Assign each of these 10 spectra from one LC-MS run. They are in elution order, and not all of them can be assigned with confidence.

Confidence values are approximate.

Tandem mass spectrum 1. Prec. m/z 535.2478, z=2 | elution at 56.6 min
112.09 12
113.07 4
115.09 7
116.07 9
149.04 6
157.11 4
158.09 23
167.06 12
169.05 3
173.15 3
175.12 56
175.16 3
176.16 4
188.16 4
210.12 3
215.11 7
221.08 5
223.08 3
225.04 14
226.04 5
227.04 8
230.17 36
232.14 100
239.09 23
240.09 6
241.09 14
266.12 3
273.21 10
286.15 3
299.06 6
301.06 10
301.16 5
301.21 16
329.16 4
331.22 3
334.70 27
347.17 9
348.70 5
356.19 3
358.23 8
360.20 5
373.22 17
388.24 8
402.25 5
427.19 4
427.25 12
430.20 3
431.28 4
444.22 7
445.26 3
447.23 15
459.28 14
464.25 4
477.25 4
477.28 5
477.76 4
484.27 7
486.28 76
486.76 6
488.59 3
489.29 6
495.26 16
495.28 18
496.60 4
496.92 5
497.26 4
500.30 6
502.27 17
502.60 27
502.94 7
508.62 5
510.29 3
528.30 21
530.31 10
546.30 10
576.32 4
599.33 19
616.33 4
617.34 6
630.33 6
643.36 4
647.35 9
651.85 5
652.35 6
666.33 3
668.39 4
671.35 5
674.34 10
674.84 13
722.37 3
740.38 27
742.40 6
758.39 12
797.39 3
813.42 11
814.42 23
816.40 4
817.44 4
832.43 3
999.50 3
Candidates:
1. (tmt)-AGST(ph)PDGR (60%)
2. (tmt)-AGS(ph)TPDGR (40%)
Protein: Uncharacterized protein (CHLRE_11g467582v5, A0A2K3D7C7) | Location: 90-97
Identified fragments (best match):
| m/z | ion |
|---|---|
| 112.09 | immonium R-NH3 |
| 157.11 | y(1)-H2O |
| 158.09 | y(1)-NH3 |
| 175.12 | y(1) |
| 215.11 | y(2)-NH3 |
| 230.17 | intact tag |
| 232.14 | y(2) |
| 273.21 | a(1) |
| 301.21 | b(1) |
| 329.16 | y(3)-H2O |
| 347.17 | y(3) |
| 358.23 | b(2) |
| 427.19 | y(4)-NH3 |
| 427.25 | b(3)-H2O |
| 444.22 | y(4) |
| 445.26 | b(3) |
| 528.30 | b(4)-H3PO4 |
| 740.38 | b(6)-H3PO4 |
| 797.39 | b(7)-H3PO4 |

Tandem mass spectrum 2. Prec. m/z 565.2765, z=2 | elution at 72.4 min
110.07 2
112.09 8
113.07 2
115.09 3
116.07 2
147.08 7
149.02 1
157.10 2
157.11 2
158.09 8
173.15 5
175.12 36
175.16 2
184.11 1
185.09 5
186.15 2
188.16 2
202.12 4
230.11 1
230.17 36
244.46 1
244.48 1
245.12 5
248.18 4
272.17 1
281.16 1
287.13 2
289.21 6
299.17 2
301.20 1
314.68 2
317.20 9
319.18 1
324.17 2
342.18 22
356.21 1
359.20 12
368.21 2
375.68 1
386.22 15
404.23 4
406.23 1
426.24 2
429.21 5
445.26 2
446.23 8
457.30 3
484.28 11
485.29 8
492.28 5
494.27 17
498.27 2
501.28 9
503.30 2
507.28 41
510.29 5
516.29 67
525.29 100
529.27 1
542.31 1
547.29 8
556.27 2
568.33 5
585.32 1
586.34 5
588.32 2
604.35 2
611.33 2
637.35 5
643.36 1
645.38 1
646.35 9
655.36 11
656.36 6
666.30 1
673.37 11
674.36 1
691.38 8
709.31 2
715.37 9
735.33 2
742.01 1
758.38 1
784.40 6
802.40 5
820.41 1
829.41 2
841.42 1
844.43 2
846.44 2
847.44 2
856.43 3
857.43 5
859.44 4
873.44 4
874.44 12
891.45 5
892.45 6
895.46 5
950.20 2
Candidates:
1. (tmt)-SS(ph)VTSPSR (95%)
Explained intensity: 43% | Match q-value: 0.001 | Protein: Uncharacterized protein (CHLRE_01g040600v5, A0A2K3E7E5) | Location: 1025-1032
Identified fragments:
| m/z | ion |
|---|---|
| 112.09 | immonium R-NH3 |
| 157.11 | y(1)-H2O |
| 158.09 | y(1)-NH3 |
| 175.12 | y(1) |
| 230.17 | intact tag |
| 245.12 | y(2)-NH3 |
| 289.21 | a(1) |
| 317.20 | b(1) |
| 342.18 | y(3)-NH3 |
| 359.20 | y(3) |
| 386.22 | b(2)-H3PO4 |
| 429.21 | y(4)-NH3 |
| 446.23 | y(4) |
| 485.29 | b(3)-H3PO4 |
| 516.29 | parent-H3PO4++ |
| 529.27 | y(5)-H2O |
| 547.29 | y(5) |
| 556.27 | parent-H2O++ |
| 586.34 | b(4)-H3PO4 |
| 646.35 | y(6) |
| 666.30 | b(4)-H2O |
| 673.37 | b(5)-H3PO4 |
| 715.37 | y(7)-H3PO4 |

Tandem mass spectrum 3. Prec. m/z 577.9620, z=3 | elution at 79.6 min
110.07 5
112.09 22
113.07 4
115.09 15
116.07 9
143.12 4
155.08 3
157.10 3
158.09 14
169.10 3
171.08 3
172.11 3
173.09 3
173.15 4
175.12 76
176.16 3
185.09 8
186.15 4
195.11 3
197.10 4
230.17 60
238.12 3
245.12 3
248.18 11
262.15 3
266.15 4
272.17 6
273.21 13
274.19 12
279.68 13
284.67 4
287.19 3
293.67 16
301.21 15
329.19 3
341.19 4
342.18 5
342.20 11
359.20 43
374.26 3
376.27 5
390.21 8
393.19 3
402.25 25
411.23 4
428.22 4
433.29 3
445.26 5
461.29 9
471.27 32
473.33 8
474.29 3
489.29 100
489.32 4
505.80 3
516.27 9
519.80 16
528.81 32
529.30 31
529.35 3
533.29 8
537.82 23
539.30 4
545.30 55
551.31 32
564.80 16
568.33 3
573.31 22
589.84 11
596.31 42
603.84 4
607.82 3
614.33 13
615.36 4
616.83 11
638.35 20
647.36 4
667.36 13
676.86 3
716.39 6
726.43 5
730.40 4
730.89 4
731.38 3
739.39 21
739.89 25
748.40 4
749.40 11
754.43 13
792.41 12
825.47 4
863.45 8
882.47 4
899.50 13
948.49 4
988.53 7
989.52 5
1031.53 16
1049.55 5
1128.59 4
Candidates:
1. (tmt)-ATSPPAAGRPAS(ph)PSR (99%)
Explained intensity: 55% | Protein: Uncharacterized protein (CHLRE_03g204241v5, A0A2K3DZP0) | Location: 608-622
Identified fragments:
| m/z | ion |
|---|---|
| 112.09 | immonium R-NH3 |
| 157.10 | int(SP-CO) |
| 158.09 | y(1)-NH3 |
| 169.10 | int(PA) |
| 175.12 | y(1) |
| 185.09 | int(SP) |
| 195.11 | int(PP) |
| 230.17 | intact tag |
| 245.12 | y(2)-NH3 |
| 262.15 | y(2) |
| 266.15 | int(PPA) |
| 273.21 | a(1) |
| 301.21 | b(1) |
| 341.19 | y(3)-H2O |
| 342.18 | y(3)-NH3 |
| 359.20 | y(3) |
| 374.26 | a(2) |
| 402.25 | b(2) |
| 428.22 | y(4)-H3PO4 |
| 461.29 | a(3) |
| 471.27 | b(3)-H2O |
| 489.29 | b(3) |
| 519.80 | b(9)++ |
| 545.30 | parent-H3PO4+++ |
| 568.33 | b(10)++ |
| 573.31 | y(12)-H3PO4++ |
| 596.31 | y(6)-H3PO4 |
| 603.84 | b(11)++ |
| 616.83 | y(13)-H3PO4++ |
| 638.35 | b(12)-H3PO4++ |
| 667.36 | y(14)-H3PO4++ |
| 726.43 | a(6) |
| 730.40 | b(14)-H3PO4++ |
| 754.43 | b(6) |
| 825.47 | b(7) |

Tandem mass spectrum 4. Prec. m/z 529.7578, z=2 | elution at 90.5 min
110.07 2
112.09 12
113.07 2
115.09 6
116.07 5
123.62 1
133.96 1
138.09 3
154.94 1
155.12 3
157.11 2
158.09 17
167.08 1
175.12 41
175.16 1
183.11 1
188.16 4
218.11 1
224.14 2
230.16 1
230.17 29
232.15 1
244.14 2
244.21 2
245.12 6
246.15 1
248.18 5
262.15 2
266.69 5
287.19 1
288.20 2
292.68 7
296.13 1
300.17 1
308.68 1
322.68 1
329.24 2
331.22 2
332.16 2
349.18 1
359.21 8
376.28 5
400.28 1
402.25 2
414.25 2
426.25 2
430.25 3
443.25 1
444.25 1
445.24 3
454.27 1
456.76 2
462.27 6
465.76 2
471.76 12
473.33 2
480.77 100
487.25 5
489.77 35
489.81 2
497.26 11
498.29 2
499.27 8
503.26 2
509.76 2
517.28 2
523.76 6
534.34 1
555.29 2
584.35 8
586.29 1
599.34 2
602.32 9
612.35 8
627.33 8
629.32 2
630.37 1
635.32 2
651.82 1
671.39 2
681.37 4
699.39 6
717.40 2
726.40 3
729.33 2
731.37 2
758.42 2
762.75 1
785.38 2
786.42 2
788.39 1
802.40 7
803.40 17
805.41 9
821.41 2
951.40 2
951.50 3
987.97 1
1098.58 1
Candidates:
1. (tmt)-EAS(ph)LSSR (99%)
Explained intensity: 51% | Protein: Peptidase S9 prolyl oligopeptidase catalytic domain-containing protein (CHLRE_16g676500v5, A0A2K3CVC6) | Location: 867-873
Identified fragments:
| m/z | ion |
|---|---|
| 112.09 | immonium R-NH3 |
| 157.11 | y(1)-H2O |
| 158.09 | y(1)-NH3 |
| 175.12 | y(1) |
| 230.17 | intact tag |
| 244.14 | y(2)-H2O |
| 245.12 | y(2)-NH3 |
| 262.15 | y(2) |
| 331.22 | a(1) |
| 332.16 | y(3)-NH3 |
| 349.18 | y(3) |
| 359.21 | b(1) |
| 402.25 | a(2) |
| 430.25 | b(2) |
| 444.25 | y(4)-H2O |
| 445.24 | y(4)-NH3 |
| 462.27 | y(4) |
| 480.77 | parent-H3PO4++ |
| 499.27 | b(3)-H3PO4 |
| 602.32 | y(6)-H3PO4 |
| 612.35 | b(4)-H3PO4 |
| 699.39 | b(5)-H3PO4 |
| 786.42 | b(6)-H3PO4 |

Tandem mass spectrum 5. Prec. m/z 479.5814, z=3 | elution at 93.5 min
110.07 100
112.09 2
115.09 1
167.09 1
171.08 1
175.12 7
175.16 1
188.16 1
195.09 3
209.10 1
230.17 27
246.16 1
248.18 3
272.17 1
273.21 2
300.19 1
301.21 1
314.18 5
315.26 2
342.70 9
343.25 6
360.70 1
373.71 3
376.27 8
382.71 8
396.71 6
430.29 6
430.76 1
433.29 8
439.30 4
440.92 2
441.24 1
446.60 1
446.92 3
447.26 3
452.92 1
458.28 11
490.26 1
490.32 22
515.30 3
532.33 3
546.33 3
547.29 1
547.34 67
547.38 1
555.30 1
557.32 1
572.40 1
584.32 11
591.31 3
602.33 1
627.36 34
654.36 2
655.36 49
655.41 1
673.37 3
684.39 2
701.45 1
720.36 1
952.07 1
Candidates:
1. (tmt)-LDGS(ph)AHGGGK(tmt) (99%)
Explained intensity: 74% | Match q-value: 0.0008 | Protein: Oxysterol binding protein (CHLRE_16g670050v5, A0A2K3CUA5) | Location: 452-461
Identified fragments:
| m/z | ion |
|---|---|
| 110.07 | immonium H |
| 167.09 | int(HG-CO) |
| 195.09 | int(HG) |
| 209.10 | int(AH) |
| 230.17 | intact tag |
| 315.26 | a(1) |
| 342.70 | y(5)++ |
| 343.25 | b(1) |
| 376.27 | y(1) |
| 396.71 | b(6)-H3PO4++ |
| 433.29 | y(2) |
| 441.24 | y(8)-H3PO4++ |
| 446.92 | parent-H3PO4+++ |
| 447.26 | parent-H3PO4+++ isotope |
| 458.28 | b(2) |
| 490.32 | y(3) |
| 515.30 | b(3) |
| 547.34 | y(4) |
| 584.32 | b(4)-H3PO4 |
| 655.36 | b(5)-H3PO4 |
| 684.39 | y(5) |

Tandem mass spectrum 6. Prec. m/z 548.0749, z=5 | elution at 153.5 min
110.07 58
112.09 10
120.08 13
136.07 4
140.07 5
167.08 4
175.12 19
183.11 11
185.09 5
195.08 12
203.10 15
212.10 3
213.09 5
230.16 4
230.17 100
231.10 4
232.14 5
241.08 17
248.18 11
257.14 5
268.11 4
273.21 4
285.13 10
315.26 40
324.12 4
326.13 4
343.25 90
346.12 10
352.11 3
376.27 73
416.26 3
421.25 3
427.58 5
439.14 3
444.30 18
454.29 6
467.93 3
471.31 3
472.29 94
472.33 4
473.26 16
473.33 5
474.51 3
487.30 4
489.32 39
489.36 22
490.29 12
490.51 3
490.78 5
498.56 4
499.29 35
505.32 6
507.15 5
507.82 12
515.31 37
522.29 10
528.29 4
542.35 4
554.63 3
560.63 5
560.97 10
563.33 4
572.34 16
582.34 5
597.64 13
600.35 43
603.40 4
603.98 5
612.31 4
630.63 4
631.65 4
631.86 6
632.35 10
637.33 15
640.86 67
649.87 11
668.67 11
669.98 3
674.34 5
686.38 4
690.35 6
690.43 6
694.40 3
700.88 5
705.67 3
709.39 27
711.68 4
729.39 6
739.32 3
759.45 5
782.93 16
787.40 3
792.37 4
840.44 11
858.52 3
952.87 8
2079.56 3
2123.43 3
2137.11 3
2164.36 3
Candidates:
1. (tmt)-LEQETEDFHHERVS(ph)SNLK(tmt) (95%)
Explained intensity: 62% | Protein: Uncharacterized protein (CHLRE_02g108450v5, A8I3Q0) | Location: 66-83
Identified fragments:
| m/z | ion |
|---|---|
| 110.07 | immonium H |
| 112.09 | immonium R-NH3 |
| 120.08 | immonium F |
| 203.10 | int(ET-CO) |
| 213.09 | int(ET-H2O) |
| 230.17 | intact tag |
| 231.10 | int(ET) |
| 257.14 | int(FH-CO) |
| 285.13 | int(FH) |
| 315.26 | a(1) |
| 343.25 | b(1) |
| 346.12 | int(TED) |
| 376.27 | y(1) |
| 444.30 | a(2) |
| 454.29 | b(2)-H2O |
| 472.29 | b(2) |
| 472.33 | y(2)-NH3 |
| 489.36 | y(2) |
| 507.82 | y(7)-H3PO4++ |
| 572.34 | y(8)-H3PO4++ |
| 582.34 | b(3)-H2O |
| 600.35 | b(3) |
| 603.40 | y(3) |
| 640.86 | y(9)-H3PO4++ |
| 669.98 | y(14)+++ |
| 690.43 | y(4) |
| 709.39 | y(10)-H3PO4++ |
| 729.39 | b(4) |
| 759.45 | y(5)-H3PO4 |
| 782.93 | y(11)-H3PO4++ |
| 840.44 | y(12)-H3PO4++ |
| 858.52 | y(6)-H3PO4 |

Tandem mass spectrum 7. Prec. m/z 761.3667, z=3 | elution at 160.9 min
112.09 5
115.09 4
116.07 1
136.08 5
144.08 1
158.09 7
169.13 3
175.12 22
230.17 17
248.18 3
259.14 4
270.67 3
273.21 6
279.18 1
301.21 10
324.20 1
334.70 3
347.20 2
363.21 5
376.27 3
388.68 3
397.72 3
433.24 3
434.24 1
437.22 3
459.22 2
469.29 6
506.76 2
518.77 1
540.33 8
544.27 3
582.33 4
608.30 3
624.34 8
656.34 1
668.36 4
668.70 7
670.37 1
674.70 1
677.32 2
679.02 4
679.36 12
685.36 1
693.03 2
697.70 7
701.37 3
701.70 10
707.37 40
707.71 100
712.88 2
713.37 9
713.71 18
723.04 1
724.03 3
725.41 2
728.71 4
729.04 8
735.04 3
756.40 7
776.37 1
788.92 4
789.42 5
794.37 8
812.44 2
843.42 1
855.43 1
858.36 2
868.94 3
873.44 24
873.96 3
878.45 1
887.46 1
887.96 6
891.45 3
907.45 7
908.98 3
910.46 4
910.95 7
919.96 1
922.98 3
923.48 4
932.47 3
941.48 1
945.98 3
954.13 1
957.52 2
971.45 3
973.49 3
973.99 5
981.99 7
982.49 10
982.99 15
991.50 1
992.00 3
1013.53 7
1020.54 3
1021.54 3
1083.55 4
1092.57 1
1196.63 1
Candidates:
1. (tmt)-AM(ox)C(cam)YSLLARPVS(ph)SSSATR (85%)
2. (tmt)-AM(ox)C(cam)YSLLARPVSS(ph)SSATR (5%)
3. (tmt)-AM(ox)C(cam)YSLLARPVSSS(ph)SATR (5%)
Explained intensity: 27% | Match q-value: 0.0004 | Protein: Central apparatus associated protein C1a-86 (CHLRE_02g112100v5, Q45QX3) | Location: 548-565
Identified fragments (best match):
| m/z | ion |
|---|---|
| 112.09 | immonium R-NH3 |
| 136.08 | immonium Y |
| 158.09 | y(1)-NH3 |
| 175.12 | y(1) |
| 230.17 | intact tag |
| 259.14 | y(2)-NH3 |
| 273.21 | a(1) |
| 301.21 | b(1) |
| 347.20 | y(3) |
| 434.24 | y(4) |
| 437.22 | y(9)-H3PO4++ |
| 544.27 | b(3)-CH4SO |
| 608.30 | y(6) |
| 656.34 | b(9)++ |
| 677.32 | y(7)-H3PO4 |
| 728.71 | parent-H3PO4+++ |
| 729.04 | parent-H3PO4+++ isotope |
| 794.37 | b(5)-CH4SO |
| 858.36 | b(5) |
| 868.94 | y(16)-H3PO4++ |
| 873.44 | y(9)-H3PO4 |
| 907.45 | b(6)-CH4SO |
| 971.45 | b(6) |
| 1020.54 | b(7)-CH4SO |
| 1021.54 | b(7)-CH4SO isotope |

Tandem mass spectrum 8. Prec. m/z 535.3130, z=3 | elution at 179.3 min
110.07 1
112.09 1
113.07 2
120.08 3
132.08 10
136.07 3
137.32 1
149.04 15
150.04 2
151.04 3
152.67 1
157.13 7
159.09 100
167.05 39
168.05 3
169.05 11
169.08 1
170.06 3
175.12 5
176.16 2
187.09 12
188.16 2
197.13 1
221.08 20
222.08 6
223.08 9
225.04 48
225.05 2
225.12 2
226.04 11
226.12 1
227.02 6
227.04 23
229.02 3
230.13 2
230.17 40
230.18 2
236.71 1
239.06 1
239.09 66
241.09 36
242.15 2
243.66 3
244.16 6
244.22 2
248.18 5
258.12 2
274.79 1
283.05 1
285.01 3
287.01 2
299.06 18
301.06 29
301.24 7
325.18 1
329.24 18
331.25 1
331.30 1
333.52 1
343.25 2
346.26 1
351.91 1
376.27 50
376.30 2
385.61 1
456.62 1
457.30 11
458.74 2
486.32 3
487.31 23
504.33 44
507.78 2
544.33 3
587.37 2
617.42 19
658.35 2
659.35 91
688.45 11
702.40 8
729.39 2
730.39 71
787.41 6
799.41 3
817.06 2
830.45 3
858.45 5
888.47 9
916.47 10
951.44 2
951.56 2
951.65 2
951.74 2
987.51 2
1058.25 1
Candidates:
1. (tmt)-VQSDAWALQK(tmt) (99%)
Explained intensity: 52% | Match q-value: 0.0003
Identified fragments:
| m/z | ion |
|---|---|
| 159.09 | immonium W |
| 230.13 | int(AW-CO) |
| 230.17 | intact tag |
| 242.15 | int(LQ) |
| 244.16 | y(2)-NH3++ |
| 258.12 | int(AW) |
| 301.24 | a(1) |
| 329.24 | b(1) |
| 376.27 | y(1) |
| 457.30 | b(2) |
| 486.32 | y(2)-H2O |
| 487.31 | y(2)-NH3 |
| 504.33 | y(2) |
| 544.33 | b(3) |
| 617.42 | y(3) |
| 659.35 | b(4) |
| 688.45 | y(4) |
| 702.40 | a(5) |
| 730.39 | b(5) |
| 888.47 | a(6) |
| 916.47 | b(6) |
| 987.51 | b(7) |

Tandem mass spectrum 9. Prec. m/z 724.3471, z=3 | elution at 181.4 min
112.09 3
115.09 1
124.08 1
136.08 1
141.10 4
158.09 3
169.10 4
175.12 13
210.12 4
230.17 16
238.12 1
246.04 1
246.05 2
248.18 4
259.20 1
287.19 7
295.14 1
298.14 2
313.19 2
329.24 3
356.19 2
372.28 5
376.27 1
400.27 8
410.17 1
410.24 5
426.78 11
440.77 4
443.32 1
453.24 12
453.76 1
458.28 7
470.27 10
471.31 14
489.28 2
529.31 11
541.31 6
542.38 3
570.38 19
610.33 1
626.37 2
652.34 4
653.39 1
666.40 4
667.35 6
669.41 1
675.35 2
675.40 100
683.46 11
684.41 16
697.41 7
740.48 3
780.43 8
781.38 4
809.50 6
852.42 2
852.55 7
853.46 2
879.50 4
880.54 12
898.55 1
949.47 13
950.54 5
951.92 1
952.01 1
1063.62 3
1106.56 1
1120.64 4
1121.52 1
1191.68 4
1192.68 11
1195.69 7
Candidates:
1. (tmt)-VEAPASS(ph)VGDPAEYGTGVR (50%)
2. (tmt)-VEAPAS(ph)SVGDPAEYGTGVR (50%)
Protein: Uncharacterized protein (CHLRE_09g389150v5, A0A2K3DDM6) | Location: 666-684
Identified fragments (best match):
| m/z | ion |
|---|---|
| 112.09 | immonium R-NH3 |
| 136.08 | immonium Y |
| 158.09 | y(1)-NH3 |
| 175.12 | y(1) |
| 230.17 | intact tag |
| 329.24 | b(1) |
| 458.28 | b(2) |
| 489.28 | y(5) |
| 529.31 | b(3) |
| 626.37 | b(4) |
| 652.34 | y(6) |
| 669.41 | a(5) |
| 697.41 | b(5) |
| 781.38 | y(7) |
| 852.42 | y(8) |
| 853.46 | b(7)-H3PO4 |
| 949.47 | y(9) |
| 1121.52 | y(11) |

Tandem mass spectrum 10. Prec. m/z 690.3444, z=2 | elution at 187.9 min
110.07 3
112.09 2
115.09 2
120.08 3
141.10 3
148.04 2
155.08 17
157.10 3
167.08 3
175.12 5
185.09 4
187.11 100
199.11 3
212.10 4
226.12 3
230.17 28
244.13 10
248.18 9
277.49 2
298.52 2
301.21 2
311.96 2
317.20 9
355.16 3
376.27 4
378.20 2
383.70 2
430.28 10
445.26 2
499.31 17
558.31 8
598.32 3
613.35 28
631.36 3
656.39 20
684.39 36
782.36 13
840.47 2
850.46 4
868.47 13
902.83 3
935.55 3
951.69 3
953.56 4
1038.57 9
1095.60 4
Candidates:
1. (tmt)-SLS(ph)NAPSLGGPA (99%)
Explained intensity: 75% | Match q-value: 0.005 | Protein: UspA domain-containing protein (CHLRE_13g565250v5, A0A2K3CZ86) | Location: 212-223
Identified fragments:
| m/z | ion |
|---|---|
| 155.08 | int(GP) |
| 157.10 | int(PS-CO) |
| 167.08 | int(PS-H2O) |
| 185.09 | int(PS) |
| 187.11 | y(2) |
| 212.10 | int(GGP) |
| 226.12 | y(3)-H2O |
| 230.17 | intact tag |
| 244.13 | y(3) |
| 317.20 | b(1) |
| 430.28 | b(2) |
| 499.31 | b(3)-H3PO4 |
| 598.32 | y(7) |
| 613.35 | b(4)-H3PO4 |
| 684.39 | b(5)-H3PO4 |
| 782.36 | b(5) |
| 868.47 | b(7)-H3PO4 |
| 1038.57 | b(9)-H3PO4 |
| 1095.60 | b(10)-H3PO4 |

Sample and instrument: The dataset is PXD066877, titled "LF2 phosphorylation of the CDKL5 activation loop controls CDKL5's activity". Sample origin: Chlamydomonas reinhardtii. The study asks how the kinase CDKL5 (LF5) is activated by LF2 and how its loss changes cilia in Chlamydomonas. Purified flagella from wild type and lf5 mutant cells, along with CDKL5 mutant and rescued strains, were compared by TMT-labelled proteomics and phosphoproteomics. Each run holds a TMT mix of several strains. The sample: method: TMT 6-plex, Q Exactive Plus. The protease here was trypsin. Ions fragmented via HCD.